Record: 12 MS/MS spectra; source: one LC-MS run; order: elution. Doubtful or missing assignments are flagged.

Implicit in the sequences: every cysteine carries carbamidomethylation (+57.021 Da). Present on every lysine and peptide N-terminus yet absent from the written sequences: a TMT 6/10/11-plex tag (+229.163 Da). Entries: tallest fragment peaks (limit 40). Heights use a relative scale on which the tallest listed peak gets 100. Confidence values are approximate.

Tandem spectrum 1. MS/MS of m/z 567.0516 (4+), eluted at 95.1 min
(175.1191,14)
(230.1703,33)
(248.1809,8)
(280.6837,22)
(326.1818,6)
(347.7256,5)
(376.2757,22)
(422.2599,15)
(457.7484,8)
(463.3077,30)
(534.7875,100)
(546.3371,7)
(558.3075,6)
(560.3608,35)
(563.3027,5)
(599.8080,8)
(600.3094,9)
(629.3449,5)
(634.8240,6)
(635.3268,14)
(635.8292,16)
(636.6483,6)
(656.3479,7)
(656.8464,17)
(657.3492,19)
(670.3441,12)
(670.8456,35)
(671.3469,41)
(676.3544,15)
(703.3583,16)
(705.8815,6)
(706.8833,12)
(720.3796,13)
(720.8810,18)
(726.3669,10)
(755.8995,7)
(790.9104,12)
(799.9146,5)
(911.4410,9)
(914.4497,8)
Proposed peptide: no confident match

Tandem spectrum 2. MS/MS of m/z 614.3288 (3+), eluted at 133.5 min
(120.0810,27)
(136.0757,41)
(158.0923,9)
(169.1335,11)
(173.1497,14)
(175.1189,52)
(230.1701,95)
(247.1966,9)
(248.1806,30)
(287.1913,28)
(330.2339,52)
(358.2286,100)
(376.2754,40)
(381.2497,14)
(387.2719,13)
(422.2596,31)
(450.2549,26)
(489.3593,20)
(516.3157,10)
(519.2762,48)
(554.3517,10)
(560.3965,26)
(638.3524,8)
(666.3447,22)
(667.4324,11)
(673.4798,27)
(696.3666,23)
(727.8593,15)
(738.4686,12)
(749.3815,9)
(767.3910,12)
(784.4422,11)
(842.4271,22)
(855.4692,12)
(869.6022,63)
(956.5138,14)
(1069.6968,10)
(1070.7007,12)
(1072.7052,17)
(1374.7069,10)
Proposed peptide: GYS(-h2o)FTTTAEREIVR, probability 90%
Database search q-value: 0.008; Residues the ladder does not order: T6-R10, I12-V13
Explained peaks:
230.1701,tag ion
175.1189,y1
519.2762,b3
136.0757,immonium Y
422.2596,a2
287.1913,b1
120.0810,immonium F
450.2549,b2
696.3666,y12 2+
666.3447,b4
727.8593,b11 2+
956.5138,y8-NH3
387.2719,y3
855.4692,y7-NH3
767.3910,b5
516.3157,y4
1374.7069,y12-NH3
158.0923,y1-NH3
749.3815,b5-H2O
638.3524,a4

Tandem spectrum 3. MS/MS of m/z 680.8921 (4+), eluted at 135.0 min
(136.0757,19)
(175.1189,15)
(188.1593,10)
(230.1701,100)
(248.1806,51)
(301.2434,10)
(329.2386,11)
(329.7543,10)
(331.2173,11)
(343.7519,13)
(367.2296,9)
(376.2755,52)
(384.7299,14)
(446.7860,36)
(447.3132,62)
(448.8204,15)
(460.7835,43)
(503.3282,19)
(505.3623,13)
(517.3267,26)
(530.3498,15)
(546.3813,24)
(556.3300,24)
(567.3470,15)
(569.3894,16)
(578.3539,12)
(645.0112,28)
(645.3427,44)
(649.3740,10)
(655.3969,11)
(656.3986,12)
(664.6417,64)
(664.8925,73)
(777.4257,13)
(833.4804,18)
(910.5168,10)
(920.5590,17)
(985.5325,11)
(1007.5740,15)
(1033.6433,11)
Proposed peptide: VKPLLQVSRQEEEM(ox)MAK with an M+1 precursor, probability 95%
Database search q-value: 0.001; Protein: Myosin-9 (MYH9, P35579); Protein's organism: Homo sapiens; Residues the ladder does not order: P3-L4, V7-M14
Explained peaks:
230.1701,tag ion
664.8925,precursor-CH4SO 4+ iso1
664.6417,precursor-CH4SO 4+
447.3132,y2
376.2755,y1
569.3894,b6 2+
448.8204,b4 2+
343.7519,b2 2+
505.3623,b5 2+
578.3539,y3
329.2386,b1
301.2434,a1

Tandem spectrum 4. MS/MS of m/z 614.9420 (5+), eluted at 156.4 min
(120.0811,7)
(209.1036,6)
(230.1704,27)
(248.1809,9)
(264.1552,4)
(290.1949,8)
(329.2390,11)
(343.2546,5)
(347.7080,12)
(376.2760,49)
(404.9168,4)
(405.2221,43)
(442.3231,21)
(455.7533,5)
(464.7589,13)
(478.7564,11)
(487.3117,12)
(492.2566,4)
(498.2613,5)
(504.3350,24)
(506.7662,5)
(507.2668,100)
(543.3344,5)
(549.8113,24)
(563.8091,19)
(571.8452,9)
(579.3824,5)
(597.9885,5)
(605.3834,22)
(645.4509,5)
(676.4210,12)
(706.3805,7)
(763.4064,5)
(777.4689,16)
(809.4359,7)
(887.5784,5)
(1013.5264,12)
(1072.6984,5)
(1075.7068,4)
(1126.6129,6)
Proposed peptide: VIHDN(deam)FGIVEGLM(ox)TTVHAITATQK, probability 90%
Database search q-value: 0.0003; Protein: Glyceraldehyde-3-phosphate dehydrogenase (GAPDH, P04406); Protein's organism: Homo sapiens; Residues the ladder does not order: V9-G11, L12-I19
Explained peaks:
507.2668,b7 2+
376.2760,y1
405.2221,b5 2+
230.1704,tag ion
504.3350,y2
605.3834,y3
442.3231,b2
563.8091,b8 2+
777.4689,y5
676.4210,y4
487.3117,y2-NH3
1013.5264,b7
347.7080,b4 2+
329.2390,b1
478.7564,b6 2+
290.1949,b3 2+
809.4359,b5
120.0811,immonium F
706.3805,b11 2+
209.1036,HA internal
1126.6129,b8
579.3824,b3
498.2613,b7-H2O 2+

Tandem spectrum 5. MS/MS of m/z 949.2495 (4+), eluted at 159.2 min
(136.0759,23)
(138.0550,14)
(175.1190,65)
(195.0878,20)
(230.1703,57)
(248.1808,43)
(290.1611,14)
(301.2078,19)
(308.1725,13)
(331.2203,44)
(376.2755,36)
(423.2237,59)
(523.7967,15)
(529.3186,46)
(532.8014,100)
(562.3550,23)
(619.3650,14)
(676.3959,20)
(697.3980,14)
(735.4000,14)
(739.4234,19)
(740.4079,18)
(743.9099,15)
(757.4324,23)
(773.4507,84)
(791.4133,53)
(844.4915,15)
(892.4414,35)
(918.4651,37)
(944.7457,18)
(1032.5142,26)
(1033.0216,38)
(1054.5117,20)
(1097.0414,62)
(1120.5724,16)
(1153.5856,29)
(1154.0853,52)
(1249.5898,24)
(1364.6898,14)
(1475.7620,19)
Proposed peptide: ALDFDISETRTEVEVEELPPIDHGIPITDRR with an M+2 precursor, probability 90%
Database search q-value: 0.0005; Protein: Protein IMPACT (IMPACT, Q9P2X3); Protein's organism: Homo sapiens; Residues the ladder does not order: L2-D3, F4-D5, I6-E8, T9-E14, V15-E16, P19-D22, H23-I25, P26-D29
Explained peaks:
532.8014,y9 2+
175.1190,y1
1097.0414,b17 2+
423.2237,PPID internal
230.1703,tag ion
791.4133,b5
1154.0853,b18 2+ iso1
529.3186,b3
331.2203,y2
1033.0216,b16 2+ iso1
918.4651,b14 2+
1153.5856,b18 2+
1032.5142,b16 2+
757.4324,y6
195.0878,HG internal
301.2078,b1
739.4234,y6-H2O
740.4079,y6-NH3
1120.5724,b8
523.7967,y9-H2O 2+
743.9099,y13 2+
1364.6898,b22 2+
735.4000,y13-NH3 2+
308.1725,HGI internal

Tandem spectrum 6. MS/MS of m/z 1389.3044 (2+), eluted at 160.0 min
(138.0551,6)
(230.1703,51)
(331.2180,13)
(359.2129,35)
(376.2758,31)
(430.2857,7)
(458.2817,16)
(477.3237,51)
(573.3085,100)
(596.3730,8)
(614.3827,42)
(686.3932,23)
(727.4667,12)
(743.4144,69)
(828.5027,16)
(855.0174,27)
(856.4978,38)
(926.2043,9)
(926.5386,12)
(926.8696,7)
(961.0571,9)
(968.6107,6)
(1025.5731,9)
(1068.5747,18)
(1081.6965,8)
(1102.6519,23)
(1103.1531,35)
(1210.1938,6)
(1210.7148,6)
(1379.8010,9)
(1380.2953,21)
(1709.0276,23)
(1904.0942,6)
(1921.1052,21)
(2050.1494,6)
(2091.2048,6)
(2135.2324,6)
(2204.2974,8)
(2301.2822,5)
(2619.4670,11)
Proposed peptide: EVDIGIPDATGRLEILQIHTK with an M+1 precursor, probability 99%
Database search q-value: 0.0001; Protein: Transitional endoplasmic reticulum ATPase (VCP, P55072); Protein's organism: Homo sapiens; Residues the ladder does not order: P7-D8, A9-E14, L16-Q17
Explained peaks:
573.3085,b3
743.4144,b5
477.3237,y2
230.1703,tag ion
614.3827,y3
856.4978,b6
359.2129,b1
1103.1531,y18 2+ iso1
376.2758,y1
855.0174,y13 2+
1709.0276,y13
686.3932,b4
1102.6519,y18 2+
1380.2953,precursor-NH3 2+
1921.1052,y15
1068.5747,b8
828.5027,a6
458.2817,b2
331.2180,a1
727.4667,y4
1025.5731,b17 2+
961.0571,y15 2+
1379.8010,precursor-H2O 2+
2204.2974,y18
596.3730,y3-H2O
1081.6965,y7
430.2857,a2
2091.2048,y17
2050.1494,b17
968.6107,y6

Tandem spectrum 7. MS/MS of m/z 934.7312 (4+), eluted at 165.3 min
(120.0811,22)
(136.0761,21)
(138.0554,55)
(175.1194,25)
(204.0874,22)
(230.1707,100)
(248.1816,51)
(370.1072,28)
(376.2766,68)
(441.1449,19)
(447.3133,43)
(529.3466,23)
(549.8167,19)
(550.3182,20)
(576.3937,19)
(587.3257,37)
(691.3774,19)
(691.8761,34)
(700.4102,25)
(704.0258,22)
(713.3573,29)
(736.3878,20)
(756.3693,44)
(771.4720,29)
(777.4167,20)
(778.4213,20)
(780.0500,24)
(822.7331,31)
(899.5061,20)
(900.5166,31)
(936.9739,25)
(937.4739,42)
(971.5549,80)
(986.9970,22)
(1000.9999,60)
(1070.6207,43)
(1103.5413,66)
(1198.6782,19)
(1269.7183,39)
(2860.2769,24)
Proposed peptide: VEELQACVETARQEQHEAQAQVAELELQLR with an M+1 precursor, probability 98%
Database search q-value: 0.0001; Protein: Nuclear mitotic apparatus protein 1 (NUMA1, Q14980); Protein's organism: Homo sapiens; Residues the ladder does not order: V1-E3, Q5-A6, C7-E14, L25-E26, L27-L29
Explained peaks:
230.1707,tag ion
971.5549,y8
1000.9999,b15 2+
756.3693,b17 3+
1070.6207,y9
937.4739,b14 2+ iso1
1269.7183,y11
587.3257,b3
900.5166,y7
822.7331,b19 3+
713.3573,b16 3+
771.4720,y6
700.4102,b4
175.1194,y1
936.9739,b14 2+
780.0500,b18 3+
529.3466,y4
899.5061,b6
1198.6782,y10

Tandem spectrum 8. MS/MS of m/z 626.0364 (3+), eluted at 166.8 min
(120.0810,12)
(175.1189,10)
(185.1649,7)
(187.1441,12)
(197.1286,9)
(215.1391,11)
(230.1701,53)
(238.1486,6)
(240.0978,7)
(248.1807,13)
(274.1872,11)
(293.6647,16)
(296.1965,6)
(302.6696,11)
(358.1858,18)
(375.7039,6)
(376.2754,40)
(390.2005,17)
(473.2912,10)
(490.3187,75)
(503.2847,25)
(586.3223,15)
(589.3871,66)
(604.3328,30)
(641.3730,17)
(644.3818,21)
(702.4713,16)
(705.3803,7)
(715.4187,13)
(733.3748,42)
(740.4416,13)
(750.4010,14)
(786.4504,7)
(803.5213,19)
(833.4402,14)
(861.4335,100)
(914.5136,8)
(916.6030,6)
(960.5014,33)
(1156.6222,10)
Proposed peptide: CITEQVLTLVNK, probability 99%
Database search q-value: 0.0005; Protein: Dolichyl-diphosphooligosaccharide--protein glycosyltransferase subunit 1 (RPN1, P04843); Protein's organism: Homo sapiens; Termini: one end was not made by the enzyme; Residues the ladder does not order: none
Explained peaks:
861.4335,b5
490.3187,y2
589.3871,y3
230.1701,tag ion
733.3748,b4
376.2754,y1
960.5014,b6
604.3328,b3
503.2847,b2
803.5213,y5
390.2005,b1
702.4713,y4
586.3223,b3-H2O
833.4402,a5
187.1441,IT-CO internal
215.1391,IT internal
1156.6222,b8-H2O
473.2912,y2-NH3
197.1286,IT-H2O internal
705.3803,a4
916.6030,y6

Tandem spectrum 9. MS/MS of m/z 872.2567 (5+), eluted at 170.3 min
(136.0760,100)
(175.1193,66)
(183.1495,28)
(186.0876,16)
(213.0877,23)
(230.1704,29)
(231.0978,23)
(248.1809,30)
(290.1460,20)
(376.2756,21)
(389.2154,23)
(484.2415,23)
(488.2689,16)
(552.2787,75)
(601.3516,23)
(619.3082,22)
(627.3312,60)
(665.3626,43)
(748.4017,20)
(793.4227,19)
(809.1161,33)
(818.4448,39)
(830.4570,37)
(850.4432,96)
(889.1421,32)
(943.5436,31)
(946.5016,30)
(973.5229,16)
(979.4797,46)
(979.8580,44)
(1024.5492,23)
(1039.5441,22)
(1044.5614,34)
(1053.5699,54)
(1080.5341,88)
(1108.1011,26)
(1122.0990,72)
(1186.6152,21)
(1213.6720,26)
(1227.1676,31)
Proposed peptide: NGSITQIPILTM(ox)PNDDITHPIPDLTGYITEGQIYVDR with an M+1 precursor, probability 50%; alternatively NGSITQIP(ox)ILTMPNDDITHPIPDLTGYITEGQIYVDR with an M+1 precursor, probability 10%; alternatively NGSITQIPILTMP(ox)NDDITHPIPDLTGYITEGQIYVDR with an M+1 precursor, probability 10%; alternatively NGSITQIPILTMPNDDITHP(ox)IPDLTGYITEGQIYVDR with an M+1 precursor, probability 10%
Same sequence; the site is what is uncertain.
Explained peaks under the best match:
136.0760,immonium Y
850.4432,y7
1080.5341,y9
552.2787,y4
175.1193,y1
979.4797,y8
665.3626,y5
830.4570,b6
943.5436,b7
230.1704,tag ion
213.0877,PD internal
389.2154,y3
601.3516,b4
231.0978,TE internal
484.2415,PDLTG internal
290.1460,y2
793.4227,y6
488.2689,b3
186.0876,GQ internal

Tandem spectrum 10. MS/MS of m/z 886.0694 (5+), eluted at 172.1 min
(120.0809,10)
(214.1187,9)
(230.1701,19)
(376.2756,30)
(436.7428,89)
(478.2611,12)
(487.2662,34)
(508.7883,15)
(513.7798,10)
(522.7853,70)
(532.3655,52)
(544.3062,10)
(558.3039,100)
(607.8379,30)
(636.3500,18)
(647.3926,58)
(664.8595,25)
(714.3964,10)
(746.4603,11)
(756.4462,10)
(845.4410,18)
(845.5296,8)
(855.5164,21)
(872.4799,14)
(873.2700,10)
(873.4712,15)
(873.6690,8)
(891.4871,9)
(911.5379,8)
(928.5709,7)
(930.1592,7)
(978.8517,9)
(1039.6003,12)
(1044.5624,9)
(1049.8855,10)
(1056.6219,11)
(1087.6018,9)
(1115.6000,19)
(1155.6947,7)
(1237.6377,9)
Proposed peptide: RGTGGVDTAAVGGVFDVSNADRLGFSEVELVQM(ox)VVDGVK with an M+1 precursor, probability 85%
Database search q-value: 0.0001; Protein: Creatine kinase B-type (CKB, P12277); Protein's organism: Homo sapiens; Residues the ladder does not order: R1-D7, F15-D16, V17-M33, G37-V38
Explained peaks:
558.3039,b10 2+
436.7428,b7 2+
522.7853,b9 2+
647.3926,y4
532.3655,y3
487.2662,b8 2+
607.8379,b11 2+
376.2756,y1
664.8595,b13 2+
230.1701,tag ion
1115.6000,b10
636.3500,b12 2+
845.4410,b16 2+
872.4799,b7
478.2611,b8-H2O 2+
1056.6219,y8-CH4SO
746.4603,y5
513.7798,b9-H2O 2+
120.0809,immonium F
714.3964,b14 2+
1044.5624,b9
1087.6018,a10
214.1187,GGV internal
845.5296,y6
1155.6947,y9-CH4SO
928.5709,y7-CH4SO

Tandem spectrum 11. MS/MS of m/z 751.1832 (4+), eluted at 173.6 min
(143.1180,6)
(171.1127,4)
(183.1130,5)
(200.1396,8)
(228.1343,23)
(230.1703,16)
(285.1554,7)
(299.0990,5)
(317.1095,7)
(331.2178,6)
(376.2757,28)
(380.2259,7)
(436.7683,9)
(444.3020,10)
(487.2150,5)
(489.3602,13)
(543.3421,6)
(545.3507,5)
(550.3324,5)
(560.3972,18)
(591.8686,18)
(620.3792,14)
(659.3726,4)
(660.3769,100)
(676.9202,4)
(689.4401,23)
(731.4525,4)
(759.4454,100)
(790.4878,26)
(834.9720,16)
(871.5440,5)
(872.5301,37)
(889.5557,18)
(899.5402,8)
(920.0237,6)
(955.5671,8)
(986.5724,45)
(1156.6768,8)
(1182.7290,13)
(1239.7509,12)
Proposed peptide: TITDVINIGIGGSDLGPLM(ox)VTEALK, probability 75%; alternatively TITDVINIGIGGSDLGP(ox)LMVTEALK, probability 15%
Same sequence; the site is what is uncertain.
Protein: Glucose-6-phosphate isomerase (GPI, P06744); Protein's organism: Homo sapiens
Explained peaks under the best match:
759.4454,b5
660.3769,b4
986.5724,b7
872.5301,b6
376.2757,y1
790.4878,y5
228.1343,IN internal
689.4401,y4
560.3972,y3
889.5557,y6
230.1703,tag ion
489.3602,y2
1182.7290,y9-CH4SO
1239.7509,y10-CH4SO
444.3020,b2
436.7683,y6-NH3 2+
1156.6768,b9
200.1396,IN-CO internal
285.1554,NIG internal
317.1095,GGSD internal
331.2178,b1
143.1180,IG-CO internal
545.3507,b3
871.5440,y6-H2O
731.4525,a5
171.1127,IG internal

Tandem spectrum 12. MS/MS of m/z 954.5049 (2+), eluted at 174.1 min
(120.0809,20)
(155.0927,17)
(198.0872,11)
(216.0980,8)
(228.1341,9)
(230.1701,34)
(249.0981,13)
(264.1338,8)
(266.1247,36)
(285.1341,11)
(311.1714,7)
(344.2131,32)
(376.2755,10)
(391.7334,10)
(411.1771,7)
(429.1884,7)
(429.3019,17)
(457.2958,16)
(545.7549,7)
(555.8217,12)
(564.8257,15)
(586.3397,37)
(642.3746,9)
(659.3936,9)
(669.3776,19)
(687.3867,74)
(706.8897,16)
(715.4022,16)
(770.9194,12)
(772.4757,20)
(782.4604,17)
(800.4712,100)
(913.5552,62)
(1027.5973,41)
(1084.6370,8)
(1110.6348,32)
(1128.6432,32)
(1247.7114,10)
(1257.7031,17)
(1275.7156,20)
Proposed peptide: NIETIINTFHQYSV, probability 99%
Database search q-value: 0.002; Protein: Protein S100-A9 (S100A9, P06702); Protein's organism: Homo sapiens; Termini: one end was not made by the enzyme; Residues the ladder does not order: Y12-V14
Explained peaks:
800.4712,b5
687.3867,b4
913.5552,b6
1027.5973,b7
586.3397,b3
266.1247,HQ internal
230.1701,tag ion
1110.6348,b8-H2O
1128.6432,b8
344.2131,b1
772.4757,a5
1275.7156,b9
120.0809,immonium F
669.3776,b4-H2O
782.4604,b5-H2O
429.3019,a2
1257.7031,b9-H2O
706.8897,b10 2+
457.2958,b2
770.9194,b11 2+
198.0872,NT-H2O internal
285.1341,FH internal
1247.7114,a9
228.1341,IN internal
659.3936,a4
216.0980,NT internal
429.1884,HQY internal

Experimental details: Organism(s): Homo sapiens. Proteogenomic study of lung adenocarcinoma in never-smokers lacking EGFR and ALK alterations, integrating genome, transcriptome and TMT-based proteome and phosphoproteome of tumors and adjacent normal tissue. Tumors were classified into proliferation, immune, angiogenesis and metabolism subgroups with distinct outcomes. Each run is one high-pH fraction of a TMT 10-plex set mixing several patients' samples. Sample conditions: material: lung tissue; clinical group: never-smoker lung adenocarcinoma without EGFR or ALK alteration; extract: tryptic peptides, high-pH reversed-phase fraction, global proteome; fraction: 20. Peptides were produced with trypsin as the protease. Spectra were acquired by HCD fragmentation; the instrument was Q Exactive.